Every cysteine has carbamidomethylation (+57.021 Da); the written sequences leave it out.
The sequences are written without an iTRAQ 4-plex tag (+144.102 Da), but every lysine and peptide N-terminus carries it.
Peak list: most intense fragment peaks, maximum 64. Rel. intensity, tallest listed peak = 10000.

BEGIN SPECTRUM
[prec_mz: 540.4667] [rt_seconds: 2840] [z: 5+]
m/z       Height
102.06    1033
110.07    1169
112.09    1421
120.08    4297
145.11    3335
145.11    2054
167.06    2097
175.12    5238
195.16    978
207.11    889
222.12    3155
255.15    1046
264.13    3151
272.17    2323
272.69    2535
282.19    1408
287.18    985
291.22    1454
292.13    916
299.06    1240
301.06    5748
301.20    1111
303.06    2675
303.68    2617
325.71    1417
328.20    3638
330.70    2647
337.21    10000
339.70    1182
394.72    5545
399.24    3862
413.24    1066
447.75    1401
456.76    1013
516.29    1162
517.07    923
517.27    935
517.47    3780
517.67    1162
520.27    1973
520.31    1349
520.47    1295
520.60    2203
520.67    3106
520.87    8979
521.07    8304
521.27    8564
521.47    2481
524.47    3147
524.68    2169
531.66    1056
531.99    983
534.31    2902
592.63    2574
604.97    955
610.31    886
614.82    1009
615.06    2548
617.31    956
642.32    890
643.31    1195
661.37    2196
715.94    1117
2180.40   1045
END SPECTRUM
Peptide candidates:
  KSSSFSEEKGES(ph)DDEKPR 0.35
  KSS(ph)SFSEEKGESDDEKPR 0.25
  KS(ph)SSFSEEKGESDDEKPR 0.25
  KSSSFS(ph)EEKGESDDEKPR 0.10
Taxon: Mus musculus
Identified fragments, taking the likeliest candidate: 175.12 = y1, 272.17 = y2, 272.69 = y3^2, 337.21 = y4^2, 394.72 = y5^2, 339.70 = b4^2, 413.24 = b5^2, 456.76 = b6^2, 521.27 = b7^2, 255.15 = y2-NH3, 328.20 = y4-H2O^2, 287.18 = b3-H2O^2, 661.37 = b4-NH3, 330.70 = b4-H2O^2, 447.75 = b6-H2O^2, 520.87 = precursor-H3PO4^5, 517.27 = int DEK, 102.06 = imm(E), 112.09 = imm(R-NH3), 120.08 = imm(F), 145.11 = intact tag, 521.07 = precursor-H3PO4^5 13C

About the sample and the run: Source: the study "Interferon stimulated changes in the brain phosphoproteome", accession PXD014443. The sample derives from Mus musculus. Experimental condition: material: primary astrocytes; extract: singly phosphorylated peptides; fraction: 2. The proteins had been digested by trypsin. Instrument used: Q Exactive.